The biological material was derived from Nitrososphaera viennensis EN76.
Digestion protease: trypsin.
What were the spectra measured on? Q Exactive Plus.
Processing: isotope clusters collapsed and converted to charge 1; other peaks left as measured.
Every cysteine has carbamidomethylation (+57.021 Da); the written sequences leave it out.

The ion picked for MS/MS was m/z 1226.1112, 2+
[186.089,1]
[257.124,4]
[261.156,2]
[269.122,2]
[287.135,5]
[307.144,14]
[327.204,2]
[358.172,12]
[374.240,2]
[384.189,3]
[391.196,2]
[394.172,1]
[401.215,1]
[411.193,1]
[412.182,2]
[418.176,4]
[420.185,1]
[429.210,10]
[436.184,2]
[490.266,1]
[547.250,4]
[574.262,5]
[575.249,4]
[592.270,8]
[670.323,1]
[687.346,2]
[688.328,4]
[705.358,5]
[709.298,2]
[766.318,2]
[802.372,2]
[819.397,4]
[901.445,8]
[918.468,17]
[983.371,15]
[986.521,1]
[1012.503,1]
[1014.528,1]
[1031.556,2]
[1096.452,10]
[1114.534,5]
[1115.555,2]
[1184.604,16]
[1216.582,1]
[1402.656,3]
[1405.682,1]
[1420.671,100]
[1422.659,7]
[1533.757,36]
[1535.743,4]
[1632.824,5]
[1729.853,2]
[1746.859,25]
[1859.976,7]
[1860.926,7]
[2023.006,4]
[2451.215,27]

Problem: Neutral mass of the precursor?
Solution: 2450.208 Da, which is the difference m/z − 1.00728 multiplied by 2.

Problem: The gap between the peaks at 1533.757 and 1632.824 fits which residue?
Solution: Delta = 99.067; match: valine (V) (residue mass 99.068).

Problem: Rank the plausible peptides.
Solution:
- ATNAAYLNVIPVKLGCGSWECK (99%)

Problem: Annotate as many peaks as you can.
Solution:
y2: 307.144
y3: 436.184
y5: 709.298
y6: 766.318
y8: 983.371
y9: 1096.452
y12: 1420.671
y13: 1533.757
y14: 1632.824
y15: 1746.859
y17: 2023.006
b3: 287.135
b4: 358.172
b5: 429.210
b6: 592.270
b7: 705.358
b8: 819.397
b9: 918.468
b10: 1031.556
y3-H2O: 418.176
y12-H2O: 1402.656
y15-NH3: 1729.853
b3-H2O: 269.122
b5-NH3: 412.182
b6-H2O: 574.262
b6-NH3: 575.249
b7-H2O: 687.346
b7-NH3: 688.328
b8-NH3: 802.372
b9-NH3: 901.445
b10-NH3: 1014.528
a5: 401.215
precursor: 2451.215
internal NA: 186.089
internal NAA: 257.124
internal LNV: 327.204
internal YLN: 391.196
internal NAAY: 420.185
internal YLNV: 490.266

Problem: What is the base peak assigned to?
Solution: m/z 1420.671: y12, the last 12 residues (PVKLGCGSWECK), charge 1+.